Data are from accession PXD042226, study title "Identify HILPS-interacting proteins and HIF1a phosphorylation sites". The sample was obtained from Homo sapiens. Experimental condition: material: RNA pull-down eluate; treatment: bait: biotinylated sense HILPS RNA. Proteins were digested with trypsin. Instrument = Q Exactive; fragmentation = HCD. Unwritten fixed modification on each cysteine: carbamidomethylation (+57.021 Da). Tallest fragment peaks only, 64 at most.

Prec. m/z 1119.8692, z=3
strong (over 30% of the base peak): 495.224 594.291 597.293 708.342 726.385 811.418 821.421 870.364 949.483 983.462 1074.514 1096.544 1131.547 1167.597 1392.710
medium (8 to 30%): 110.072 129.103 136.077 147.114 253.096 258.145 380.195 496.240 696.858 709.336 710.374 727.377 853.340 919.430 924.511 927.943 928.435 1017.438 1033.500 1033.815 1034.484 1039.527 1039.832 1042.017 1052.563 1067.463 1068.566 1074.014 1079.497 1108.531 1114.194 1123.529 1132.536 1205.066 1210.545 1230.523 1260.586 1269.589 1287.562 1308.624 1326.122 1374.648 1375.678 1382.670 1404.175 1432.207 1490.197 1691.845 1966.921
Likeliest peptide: LEHDVNIQFPDKDDGNQPQDQITITGYEK, secure
Calculated monoisotopic mass: 3356.5797 Da; Explained intensity: 65%; Cleavages seen: 19 of 28; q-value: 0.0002; Protein: Vigilin (HDLBP, Q00341); Taxon: Homo sapiens; Residues the ladder does not order: L1-H3, P10-D11, K12-D14, G15-N16, P18-Q19, G26-E28
Peak assignments:
* 1392.710 = y12
* 1096.544 = b9
* 597.293 = y5
* 811.418 = y7
* 821.421 = b7
* 949.483 = b8
* 1131.547 = y20++
* 594.291 = b5
* 708.342 = b6
* 1074.514 = y19-NH3++
* 983.462 = b17++
* 1167.597 = y10
* 495.224 = b4
* 696.858 = y12++
* 380.195 = b3
* 1074.014 = y19-H2O++
* 110.072 = immonium H
* 253.096 = int(HD)
* 496.240 = y4
* 1052.563 = y9
* 1114.194 = parent-NH3+++
* 1382.670 = y24++
* 1205.066 = y21++
* 710.374 = y6
* 924.511 = y8
* 1432.207 = y25++
* 1260.586 = y22-NH3++
* 129.103 = y1-H2O
* 1691.845 = y15
* 258.145 = y2-H2O
* 147.114 = y1
* 919.430 = b16++
* 136.077 = immonium Y
* 1375.678 = y12-NH3
* 1308.624 = b11